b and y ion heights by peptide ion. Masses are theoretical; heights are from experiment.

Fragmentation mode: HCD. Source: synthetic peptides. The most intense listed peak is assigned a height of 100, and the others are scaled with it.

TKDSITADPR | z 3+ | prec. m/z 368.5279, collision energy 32
173.092 [3.0] <b3++>
175.119 [11.3] <y1>
230.150 [3.9] <b2>
272.172 [100.0] <y2>
345.177 [1.7] <b3>
359.193 [3.7] <b7++>
387.199 [2.2] <y3>
432.209 [6.8] <b4>
458.236 [5.3] <y4>
545.293 [3.5] <b5>
559.283 [6.3] <y5>

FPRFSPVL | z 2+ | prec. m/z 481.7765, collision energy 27
132.102 [45.9] <y1>
231.170 [1.1] <y2>
245.128 [3.5] <b2>
274.653 [0.4] <b4++>
318.169 [11.5] <b5++>
328.223 [5.1] <y3>
366.695 [100.0] <b6++>
401.230 [2.8] <b3>
408.242 [0.3] <y7++>
415.255 [0.7] <y4>
416.229 [8.6] <b7++>
548.298 [1.9] <b4>
635.330 [71.9] <b5>
718.425 [2.3] <y6>
732.383 [0.7] <b6>
815.477 [6.5] <y7>
831.451 [76.0] <b7>

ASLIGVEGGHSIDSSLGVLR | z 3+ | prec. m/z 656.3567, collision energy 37
159.076 [16.0] <b2>
175.119 [37.9] <y1>
272.160 [23.0] <b3>
288.203 [16.9] <y2>
385.245 [4.7] <b4>
387.271 [4.3] <y3>
444.293 [25.0] <y4>
557.377 [11.2] <y5>
592.325 [30.3] <y11++>
620.836 [7.2] <y12++>
644.409 [13.6] <y6>
649.347 [23.7] <y13++>
713.868 [19.8] <y14++>
731.441 [67.4] <y7>
763.402 [4.5] <y15++>
791.913 [49.4] <y16++>
846.468 [70.1] <y8>
848.455 [18.3] <y17++>
959.552 [51.1] <y9>
1046.584 [100.0] <y10>
1183.643 [11.0] <y11>
1240.664 [8.2] <y12>
1297.686 [20.7] <y13>
1426.729 [5.6] <y14>

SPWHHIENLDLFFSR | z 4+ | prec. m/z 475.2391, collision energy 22
175.119 [2.5] <y1>
205.113 [6.5] <y3++>
262.151 [12.7] <y2>
278.648 [11.8] <y4++>
335.190 [2.3] <y5++>
409.219 [63.9] <y3>
410.528 [2.0] <b10+++>
501.233 [11.6] <b8++>
556.288 [27.9] <y4>
557.775 [11.4] <b9++>
615.289 [100.0] <b10++>
669.372 [5.4] <y5>
671.831 [47.8] <b11++>
745.365 [5.6] <b12++>
758.373 [1.1] <b6>
887.416 [0.7] <b7>
1229.570 [2.3] <b10>

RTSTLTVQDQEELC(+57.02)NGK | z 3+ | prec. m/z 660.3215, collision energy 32
147.113 [7.9] <y1>
204.134 [6.5] <y2>
318.177 [7.0] <y3>
330.687 [2.3] <b6++>
446.236 [6.0] <b4>
478.208 [13.6] <y4>
559.320 [16.2] <b5>
591.292 [11.9] <y5>
630.315 [5.7] <b11++>
660.367 [100.0] <b6>
720.334 [15.2] <y6>
759.436 [25.5] <b7>
849.377 [14.2] <y7>
887.495 [14.4] <b8>
977.436 [5.7] <y8>
1002.521 [8.9] <b9>
1092.463 [13.4] <y9>
1220.521 [2.4] <y10>

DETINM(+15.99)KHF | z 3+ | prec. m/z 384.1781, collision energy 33
166.086 [94.1] <y1>
245.077 [33.5] <b2>
303.145 [100.0] <y2>
346.663 [52.0] <y5++>
403.205 [40.0] <y6++>
431.240 [18.7] <y3>
453.729 [22.6] <y7++>
578.276 [18.2] <y4>
692.318 [64.4] <y5>
805.403 [5.6] <y6>

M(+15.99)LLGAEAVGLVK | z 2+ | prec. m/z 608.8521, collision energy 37
147.113 [46.3] <y1>
246.181 [50.9] <y2>
261.127 [100.0] <b2>
358.221 [1.6] <y7++>
359.265 [17.3] <y3>
374.211 [76.3] <b3>
416.287 [73.5] <y4>
431.232 [3.2] <b4>
502.269 [2.6] <b5>
515.355 [29.3] <y5>
586.392 [23.6] <y6>
631.312 [2.7] <b6>
702.349 [4.5] <b7>
715.435 [14.8] <y7>
786.472 [12.1] <y8>
843.493 [58.8] <y9>
858.439 [3.0] <b9>
956.578 [33.6] <y10>
1069.662 [2.9] <y11>

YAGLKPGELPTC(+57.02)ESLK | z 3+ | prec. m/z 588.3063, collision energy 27
147.113 [4.4] <y1>
235.108 [34.3] <b2>
260.197 [1.4] <y2>
292.129 [6.0] <b3>
318.655 [0.5] <y5++>
347.229 [3.3] <y3>
405.213 [5.3] <b4>
408.716 [9.0] <b8++>
417.705 [100.0] <y7++>
465.258 [5.0] <b9++>
474.247 [5.4] <y8++>
476.271 [2.1] <y4>
513.785 [0.5] <b10++>
533.308 [2.9] <b5>
564.308 [1.2] <b11++>
615.805 [6.4] <y11++>
630.361 [0.6] <b6>
636.302 [11.5] <y5>
679.853 [13.0] <y12++>
687.382 [0.8] <b7>
736.395 [2.4] <y13++>
737.350 [20.6] <y6>
764.906 [88.0] <y14++>
800.424 [54.6] <y15++>
816.425 [51.9] <b8>
834.403 [91.5] <y7>
929.509 [32.3] <b9>
947.487 [5.2] <y8>
1133.551 [1.7] <y10>
1230.604 [31.5] <y11>

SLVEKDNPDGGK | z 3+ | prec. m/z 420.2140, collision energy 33
147.113 [30.2] <y1>
201.123 [100.0] <b2>
204.134 [9.8] <y2>
237.121 [12.4] <y5++>
261.156 [60.2] <y3>
376.183 [16.7] <y4>
415.704 [58.3] <y8++>
473.235 [66.5] <y5>
480.225 [35.6] <y9++>
529.759 [55.1] <y10++>
587.278 [30.3] <y6>
702.305 [55.1] <y7>
830.400 [50.1] <y8>
959.443 [16.8] <y9>

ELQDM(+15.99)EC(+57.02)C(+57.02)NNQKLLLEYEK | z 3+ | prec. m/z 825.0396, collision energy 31
147.113 [71.7] <y1>
243.134 [49.2] <b2>
276.155 [40.2] <y2>
439.219 [100.0] <y3>
568.261 [93.6] <y4>
681.345 [97.0] <y5>
696.380 [15.6] <y11++>
776.395 [43.9] <y12++>
794.429 [96.5] <y6>
856.411 [75.0] <y13++>
907.513 [55.8] <y7>
920.932 [51.9] <y14++>
994.450 [39.7] <y15++>
1051.963 [34.6] <y16++>

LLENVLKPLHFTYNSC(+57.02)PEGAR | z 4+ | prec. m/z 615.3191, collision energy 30
175.119 [3.9] <y1>
227.175 [11.2] <b2>
265.140 [27.3] <y5++>
303.178 [11.5] <y3>
345.155 [4.3] <y6++>
432.220 [7.7] <y4>
470.261 [2.0] <b4>
529.273 [100.0] <y5>
561.647 [3.4] <b14+++>
569.329 [5.6] <b5>
590.658 [8.4] <b15+++>
652.890 [1.9] <b11++>
682.413 [2.7] <b6>
689.304 [5.4] <y6>
703.414 [4.2] <b12++>
744.700 [2.0] <y19+++>
782.395 [3.4] <y20+++>
784.945 [5.8] <b13++>
841.967 [16.1] <b14++>
885.483 [14.7] <b15++>
965.498 [2.8] <b16++>

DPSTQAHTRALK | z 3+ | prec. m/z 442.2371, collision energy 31
147.113 [20.4] <y1>
213.087 [13.5] <b2>
363.224 [4.2] <y6++>
398.743 [8.5] <y7++>
462.772 [9.6] <y8++>
513.296 [27.0] <y9++>
529.225 [4.4] <b5>
556.812 [100.0] <y10++>
588.383 [6.9] <y5>
605.339 [10.4] <y11++>
725.442 [9.4] <y6>
796.479 [4.8] <y7>

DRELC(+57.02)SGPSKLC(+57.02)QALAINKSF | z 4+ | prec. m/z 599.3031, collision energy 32
166.086 [59.3] <y1>
253.118 [4.4] <y2>
272.135 [4.5] <b2>
304.674 [6.0] <y5++>
337.650 [12.3] <b5++>
340.192 [4.9] <y6++>
381.166 [5.6] <b6++>
381.213 [26.3] <y3>
396.734 [3.9] <y7++>
401.178 [16.0] <b3>
409.677 [6.9] <b7++>
468.552 [3.7] <b12+++>
495.256 [41.3] <y4>
511.238 [5.7] <b13+++>
514.262 [53.6] <b4>
534.917 [10.7] <b14+++>
565.767 [4.4] <b10++>
608.340 [51.0] <y5>
622.309 [21.9] <b11++>
665.345 [4.8] <y18+++>
674.293 [30.7] <b5>
679.377 [100.0] <y6>
702.324 [35.7] <b12++>
761.325 [20.8] <b6>
766.353 [38.6] <b13++>
788.929 [22.8] <y14++>
792.461 [27.3] <y7>
801.872 [53.0] <b14++>
817.440 [5.7] <y15++>
818.346 [36.4] <b7>
858.414 [14.8] <b15++>
863.499 [8.1] <y8>
893.932 [4.8] <b16++>
1002.431 [12.8] <b9>